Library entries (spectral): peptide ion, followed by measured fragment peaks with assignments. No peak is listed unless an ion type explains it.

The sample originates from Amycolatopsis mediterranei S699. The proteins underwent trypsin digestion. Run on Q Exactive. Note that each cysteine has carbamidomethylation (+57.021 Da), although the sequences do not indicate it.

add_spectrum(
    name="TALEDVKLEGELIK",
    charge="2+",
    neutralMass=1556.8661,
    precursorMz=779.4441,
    mz_values=np.array([129.102,130.086,145.096,147.113,173.092,260.196,530.249,670.374,693.393,801.465,929.559,1028.639,1143.655]),
    intensity_values=np.array([37,25,21,82,92,68,70,33,40,100,65,29,29]),
    assignment=["y1-H2O","y1-NH3","a2","y1","b2","y2","b5","y6-H2O","y12^2","y7","y8","y9","y10"]
)
Estimated probability: 99%

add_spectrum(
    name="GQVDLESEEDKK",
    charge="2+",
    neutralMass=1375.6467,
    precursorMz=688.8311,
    mz_values=np.array([129.103,169.061,186.087,229.119,275.208,285.154,390.234,400.181,519.279,596.293,680.313,735.350,864.394,977.482,1074.493,1092.507,1191.580]),
    intensity_values=np.array([5,25,100,3,15,6,5,4,5,16,3,28,27,19,4,50,32]),
    assignment=["y1-H2O","b2-NH3","b2","int DL","y2","b3","y3","b4","y4","y10^2","parent-NH3^2","y6","y7","y8","y9-H2O","y9","y10"]
)
Estimated probability: 99%